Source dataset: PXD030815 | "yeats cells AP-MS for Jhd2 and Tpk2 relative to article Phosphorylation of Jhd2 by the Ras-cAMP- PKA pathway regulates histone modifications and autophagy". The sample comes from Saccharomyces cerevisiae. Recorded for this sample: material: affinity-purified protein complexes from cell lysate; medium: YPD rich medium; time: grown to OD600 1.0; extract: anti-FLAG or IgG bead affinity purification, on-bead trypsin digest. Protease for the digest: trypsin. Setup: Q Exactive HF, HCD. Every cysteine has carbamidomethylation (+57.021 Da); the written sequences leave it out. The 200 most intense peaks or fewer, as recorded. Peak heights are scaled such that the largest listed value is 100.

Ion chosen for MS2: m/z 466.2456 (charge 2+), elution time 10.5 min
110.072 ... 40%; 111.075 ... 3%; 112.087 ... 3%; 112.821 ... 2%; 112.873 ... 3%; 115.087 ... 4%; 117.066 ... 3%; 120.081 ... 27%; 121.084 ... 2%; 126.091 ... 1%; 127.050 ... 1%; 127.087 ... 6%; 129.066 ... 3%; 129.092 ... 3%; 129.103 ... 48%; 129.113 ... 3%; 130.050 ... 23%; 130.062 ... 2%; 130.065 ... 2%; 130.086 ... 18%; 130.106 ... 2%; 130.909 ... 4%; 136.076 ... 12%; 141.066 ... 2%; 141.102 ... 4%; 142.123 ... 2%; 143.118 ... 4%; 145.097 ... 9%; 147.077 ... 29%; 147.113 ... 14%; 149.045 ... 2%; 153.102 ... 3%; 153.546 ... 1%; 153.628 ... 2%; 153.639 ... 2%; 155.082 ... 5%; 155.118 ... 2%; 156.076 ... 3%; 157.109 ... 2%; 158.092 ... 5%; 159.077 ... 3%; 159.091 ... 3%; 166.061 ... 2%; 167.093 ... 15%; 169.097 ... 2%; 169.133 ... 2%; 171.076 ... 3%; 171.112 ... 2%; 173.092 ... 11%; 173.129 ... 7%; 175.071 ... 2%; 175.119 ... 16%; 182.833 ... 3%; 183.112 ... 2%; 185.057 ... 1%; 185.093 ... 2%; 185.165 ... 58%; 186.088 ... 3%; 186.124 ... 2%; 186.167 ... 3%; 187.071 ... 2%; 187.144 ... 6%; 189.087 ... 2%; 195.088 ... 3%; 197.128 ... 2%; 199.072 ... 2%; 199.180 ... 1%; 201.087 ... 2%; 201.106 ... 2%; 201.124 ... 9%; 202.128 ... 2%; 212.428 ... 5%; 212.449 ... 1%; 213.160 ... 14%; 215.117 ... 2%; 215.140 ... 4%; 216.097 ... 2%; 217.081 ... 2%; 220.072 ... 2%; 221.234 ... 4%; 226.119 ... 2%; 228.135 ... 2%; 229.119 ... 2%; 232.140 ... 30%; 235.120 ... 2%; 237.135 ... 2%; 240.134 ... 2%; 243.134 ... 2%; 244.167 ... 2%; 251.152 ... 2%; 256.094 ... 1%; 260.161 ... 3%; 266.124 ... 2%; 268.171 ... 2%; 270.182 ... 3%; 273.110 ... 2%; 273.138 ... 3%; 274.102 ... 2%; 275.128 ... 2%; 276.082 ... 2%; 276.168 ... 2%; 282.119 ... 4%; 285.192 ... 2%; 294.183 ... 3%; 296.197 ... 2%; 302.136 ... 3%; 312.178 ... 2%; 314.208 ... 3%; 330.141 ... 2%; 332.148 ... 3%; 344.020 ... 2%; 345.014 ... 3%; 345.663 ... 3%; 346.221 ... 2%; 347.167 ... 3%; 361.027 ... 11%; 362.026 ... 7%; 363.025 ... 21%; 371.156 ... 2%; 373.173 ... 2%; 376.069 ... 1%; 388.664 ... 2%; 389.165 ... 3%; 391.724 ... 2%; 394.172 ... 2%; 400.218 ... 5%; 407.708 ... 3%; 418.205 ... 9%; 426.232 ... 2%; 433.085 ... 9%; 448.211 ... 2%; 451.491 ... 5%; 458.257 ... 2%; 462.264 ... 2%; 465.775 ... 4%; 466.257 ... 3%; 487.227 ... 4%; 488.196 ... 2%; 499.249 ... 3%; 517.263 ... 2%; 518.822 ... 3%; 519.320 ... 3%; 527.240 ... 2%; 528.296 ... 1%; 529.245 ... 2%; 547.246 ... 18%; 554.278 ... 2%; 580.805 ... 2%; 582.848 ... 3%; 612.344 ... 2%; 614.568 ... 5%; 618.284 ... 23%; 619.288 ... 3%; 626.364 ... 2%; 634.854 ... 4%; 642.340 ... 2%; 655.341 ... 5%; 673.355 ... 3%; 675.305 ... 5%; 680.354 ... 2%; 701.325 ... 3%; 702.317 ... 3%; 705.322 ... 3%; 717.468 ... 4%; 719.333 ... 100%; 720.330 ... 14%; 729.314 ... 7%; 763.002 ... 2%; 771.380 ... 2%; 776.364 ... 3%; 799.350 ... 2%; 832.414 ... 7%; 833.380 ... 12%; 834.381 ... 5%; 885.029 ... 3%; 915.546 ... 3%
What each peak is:
m/z 112.087: R-NH3 immonium
m/z 129.113: R immonium
m/z 157.109: y1-H2O
m/z 158.092: y1-NH3
m/z 175.119: y1
m/z 185.165: a2
m/z 186.167: a2 13C
m/z 213.160: b2
m/z 215.117: y2-NH3
m/z 232.140: y2
m/z 296.197: b3-H2O
m/z 302.136: internal-TAE
m/z 314.208: b3
m/z 330.141: y3-NH3
m/z 347.167: y3
m/z 373.173: internal-TAEA
m/z 407.708: y8-H2O^2
m/z 418.205: y4
m/z 547.246: y5
m/z 618.284: y6
m/z 619.288: y6 13C
m/z 701.325: y7-H2O
m/z 719.333: y7
m/z 720.330: y7 13C
m/z 832.414: y8
Rank 1: VITAEADGR 0.99
Modifications: none
Theoretical neutral mass: 930.4771 Da
Mass error: -0.4 ppm
Explained intensity: 33%
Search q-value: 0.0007
From protein: ATP-dependent 6-phosphofructokinase subunit beta (PFK2, P16862)
Position in protein: 835-843
Organism: Saccharomyces cerevisiae
Neutral mass: 930.477 Da
Stretches of unproven order: none